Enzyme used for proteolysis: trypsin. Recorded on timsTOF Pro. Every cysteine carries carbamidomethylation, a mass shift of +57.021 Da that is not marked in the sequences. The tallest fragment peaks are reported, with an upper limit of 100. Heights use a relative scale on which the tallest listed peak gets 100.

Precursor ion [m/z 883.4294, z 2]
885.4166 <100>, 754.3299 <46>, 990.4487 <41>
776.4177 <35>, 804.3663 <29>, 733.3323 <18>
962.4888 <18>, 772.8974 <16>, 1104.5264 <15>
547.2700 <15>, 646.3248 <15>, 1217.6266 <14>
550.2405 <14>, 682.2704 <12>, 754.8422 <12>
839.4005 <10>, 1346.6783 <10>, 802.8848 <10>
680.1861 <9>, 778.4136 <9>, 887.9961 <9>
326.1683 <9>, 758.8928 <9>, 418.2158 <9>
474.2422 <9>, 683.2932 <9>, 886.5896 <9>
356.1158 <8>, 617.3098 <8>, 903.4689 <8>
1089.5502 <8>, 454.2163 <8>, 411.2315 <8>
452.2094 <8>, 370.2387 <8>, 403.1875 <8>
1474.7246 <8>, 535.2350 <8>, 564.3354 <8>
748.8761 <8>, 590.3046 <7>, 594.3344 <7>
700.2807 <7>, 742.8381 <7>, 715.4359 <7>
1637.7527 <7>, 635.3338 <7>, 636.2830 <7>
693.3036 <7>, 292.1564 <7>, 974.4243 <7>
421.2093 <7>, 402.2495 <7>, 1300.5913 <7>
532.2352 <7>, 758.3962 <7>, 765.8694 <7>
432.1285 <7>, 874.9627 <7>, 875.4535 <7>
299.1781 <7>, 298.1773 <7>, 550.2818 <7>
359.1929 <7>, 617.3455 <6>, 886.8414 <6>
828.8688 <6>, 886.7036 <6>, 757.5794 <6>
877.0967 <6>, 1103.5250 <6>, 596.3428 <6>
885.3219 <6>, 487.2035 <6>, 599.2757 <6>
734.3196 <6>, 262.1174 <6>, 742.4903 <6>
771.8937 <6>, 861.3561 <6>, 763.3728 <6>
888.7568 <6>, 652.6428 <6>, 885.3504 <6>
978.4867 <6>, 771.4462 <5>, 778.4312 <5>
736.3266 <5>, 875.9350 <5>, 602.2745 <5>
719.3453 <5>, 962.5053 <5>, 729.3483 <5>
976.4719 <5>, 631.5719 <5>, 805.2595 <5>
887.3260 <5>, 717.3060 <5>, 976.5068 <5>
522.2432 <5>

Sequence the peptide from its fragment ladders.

The 2+ precursor at m/z 883.4294 corresponds to a neutral mass of 1764.844 Da.

The y ions, taken from the C-terminus, build up from water plus a proton (19.018):
y? 418.2158: +399.1980 = residues not identified by this step
y? 547.2700: +129.0542 = E
y? 733.3323: +186.0623 = W
y? 804.3663: +71.0340 = A
y? 990.4487: +186.0824 = W
y? 1103.5250: +113.0763 = L/I
y? 1637.7527: +534.2277 = residues not identified by this step
The gap from the last y ion to the whole peptide (MH+) is 128.10, which corresponds to K

Here is the b series, read from the N-terminus and starting from a proton (1.007):
b? 421.2093: +420.2020 = residues not identified by this step
b? 550.2405: +129.0312 = E
b? 776.4177: +226.1772 = possibly L/I + L/I
b? 962.5053: +186.0876 = W

b 421.2093 plus y 1637.7527 differs from the neutral mass plus two protons by 292.10 = perhaps E + Y (order unknown)
b 550.2405 plus y 1103.5250 differs from the neutral mass plus two protons by 113.09 = L/I

The steps fix K<292.10>ELLWAWE<399.1980>, where a mass stands for residues that they leave open. L stands for leucine or isoleucine, which have the same mass.

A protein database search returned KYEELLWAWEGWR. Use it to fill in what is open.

YE weighs 292.106, for the gap of 292.10.
GWR weighs 399.202, for the gap of 399.1980.
The peptide's calculated mass is 1764.862 Da.

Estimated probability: 99%
Identified fragments:
* 418.2158 = y3
* 547.2700 = y4
* 733.3323 = y5
* 804.3663 = y6
* 990.4487 = y7
* 1103.5250 = y8
* 1474.7246 = y11
* 1637.7527 = y12
* 421.2093 = b3
* 550.2405 = b4
* 776.4177 = b6
* 962.5053 = b7
* 729.3483 = y11-NH3++
* 403.1875 = b3-H2O
* 532.2352 = b4-H2O
* 758.3962 = b6-H2O
* 535.2350 = int(YEEL)